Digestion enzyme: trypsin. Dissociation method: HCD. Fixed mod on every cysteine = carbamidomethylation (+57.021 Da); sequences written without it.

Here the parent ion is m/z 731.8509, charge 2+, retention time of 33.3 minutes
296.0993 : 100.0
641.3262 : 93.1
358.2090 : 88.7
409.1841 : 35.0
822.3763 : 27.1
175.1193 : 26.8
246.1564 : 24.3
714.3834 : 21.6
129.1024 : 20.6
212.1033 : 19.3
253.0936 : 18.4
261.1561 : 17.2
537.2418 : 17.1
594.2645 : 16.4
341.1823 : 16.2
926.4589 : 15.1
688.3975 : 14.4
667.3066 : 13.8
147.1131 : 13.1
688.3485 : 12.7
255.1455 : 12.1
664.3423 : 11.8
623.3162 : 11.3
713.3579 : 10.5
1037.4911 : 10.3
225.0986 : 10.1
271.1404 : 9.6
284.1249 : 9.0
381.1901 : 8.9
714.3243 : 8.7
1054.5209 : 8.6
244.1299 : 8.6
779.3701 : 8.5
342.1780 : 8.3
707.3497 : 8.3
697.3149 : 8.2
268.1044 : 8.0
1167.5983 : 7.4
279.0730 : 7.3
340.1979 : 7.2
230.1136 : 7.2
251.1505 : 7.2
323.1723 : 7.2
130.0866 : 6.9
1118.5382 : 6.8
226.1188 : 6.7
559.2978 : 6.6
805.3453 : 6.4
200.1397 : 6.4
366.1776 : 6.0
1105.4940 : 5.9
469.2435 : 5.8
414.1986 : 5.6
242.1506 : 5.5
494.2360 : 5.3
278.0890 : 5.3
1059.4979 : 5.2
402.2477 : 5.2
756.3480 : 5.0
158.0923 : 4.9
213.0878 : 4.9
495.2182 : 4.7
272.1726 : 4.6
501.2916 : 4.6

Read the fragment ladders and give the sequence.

From precursor m/z 731.8509 and charge 2+, the neutral mass comes to 1461.687 Da.

y series, C-terminal end first, starting from the mass of water plus a proton (19.018):
y1 147.1131: +128.0953 = K
y2 261.1561: +114.0430 = N
y3 358.2090: +97.0529 = P
y(n) 641.3262: +283.1172 = possibly P + W (order not shown)
y(n) 756.3480: +115.0218 = D
y(n) 926.4589: +170.1109 = possibly A + V, or G + L/I (order not shown)
y(n) 1054.5209: +128.0620 = Q
y(n) 1167.5983: +113.0774 = L/I
Intact peptide (MH+) less the final y ion: 295.10 = a stretch of undetermined residues

Series: b; read from: N-terminus; start: a proton (1.007):
b(n) 296.0993: +295.0920 = a stretch of undetermined residues
b(n) 409.1841: +113.0848 = L/I
b(n) 537.2418: +128.0577 = Q
b(n) 594.2645: +57.0227 = G
b(n) 707.3497: +113.0852 = L/I
b(n) 822.3763: +115.0266 = D
b(n) 1105.4940: +283.1177 = possibly P + W (order not shown)
Beyond the last b ion, up to the whole peptide (MH+, less water): 339.19 = a stretch of undetermined residues

From these steps alone: [295.0920 Da]LQGLD[283.1177 Da]PNK. L = Leu or Ile.

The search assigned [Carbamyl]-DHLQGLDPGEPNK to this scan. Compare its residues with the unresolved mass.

The gap of 295.0920 is [Carbamyl]-DH, calculated 295.092.
The gap of 283.1177 is PGE, calculated 283.117.
Calculated mass 1461.685 Da; observed 1461.687 Da.

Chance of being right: 99%
Annotated peaks: 129.1024 (y1-H2O) | 130.0866 (y1-NH3) | 147.1131 (y1) | 212.1033 (int PN) | 213.0878 (int DP) | 242.1506 (int LQ) | 244.1299 (y2-NH3) | 251.1505 (int HL) | 261.1561 (y2) | 268.1044 (a2) | 278.0890 (b2-H2O) | 284.1249 (int PGE) | 296.0993 (b2) | 340.1979 (y3-H2O) | 341.1823 (y3-NH3) | 358.2090 (y3) | 381.1901 (a3) | 409.1841 (b3) | 414.1986 (int QGLD) | 469.2435 (y4-H2O) | 495.2182 (int PGEPN) | 537.2418 (b4) | 594.2645 (b5) | 623.3162 (y6-H2O) | 641.3262 (y6) | 707.3497 (b6) | 756.3480 (y7) | 805.3453 (b7-NH3) | 822.3763 (b7) | 926.4589 (y9) | 1037.4911 (y10-NH3) | 1054.5209 (y10) | 1105.4940 (b10) | 1167.5983 (y11)